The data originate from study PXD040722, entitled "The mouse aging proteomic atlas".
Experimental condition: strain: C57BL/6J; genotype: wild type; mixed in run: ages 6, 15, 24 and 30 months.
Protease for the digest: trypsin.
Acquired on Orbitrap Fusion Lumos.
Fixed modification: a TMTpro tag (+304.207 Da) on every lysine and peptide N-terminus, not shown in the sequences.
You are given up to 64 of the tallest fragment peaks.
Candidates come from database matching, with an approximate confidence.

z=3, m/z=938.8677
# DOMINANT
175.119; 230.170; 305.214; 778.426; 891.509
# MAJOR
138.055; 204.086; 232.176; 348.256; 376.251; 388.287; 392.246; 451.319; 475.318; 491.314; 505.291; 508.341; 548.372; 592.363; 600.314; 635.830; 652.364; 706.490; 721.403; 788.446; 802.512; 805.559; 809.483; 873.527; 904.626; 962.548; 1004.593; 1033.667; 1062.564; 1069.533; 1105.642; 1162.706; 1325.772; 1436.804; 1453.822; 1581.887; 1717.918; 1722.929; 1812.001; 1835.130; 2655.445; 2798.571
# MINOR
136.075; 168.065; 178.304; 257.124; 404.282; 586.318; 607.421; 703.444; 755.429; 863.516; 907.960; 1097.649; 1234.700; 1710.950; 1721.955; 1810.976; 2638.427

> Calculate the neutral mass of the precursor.
Using (m/z − 1.00728) × 3, the mass is 2813.581 Da.

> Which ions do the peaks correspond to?
- 136.075: imm(Y)
- 175.119: y1
- 257.124: int. QQ
- 305.214: whole tag
- 392.246: b1
- 491.314: b2
- 592.363: b3
- 607.421: y2
- 706.490: y3
- 721.403: b4
- 778.426: b5
- 805.559: y4
- 863.516: a6
- 891.509: b6
- 904.626: y5
- 962.548: y13++
- 1004.593: b7
- 1033.667: y6
- 1105.642: b8
- 1162.706: y7
- 1325.772: y8
- 1436.804: y9-NH3
- 1453.822: y9
- 1581.887: y10

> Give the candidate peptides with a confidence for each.
SVTEGLLTQQQYEEVVVKR [0.99]

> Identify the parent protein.
Protein Abitram (Abitram, Q80ZQ9), residues 167 to 185.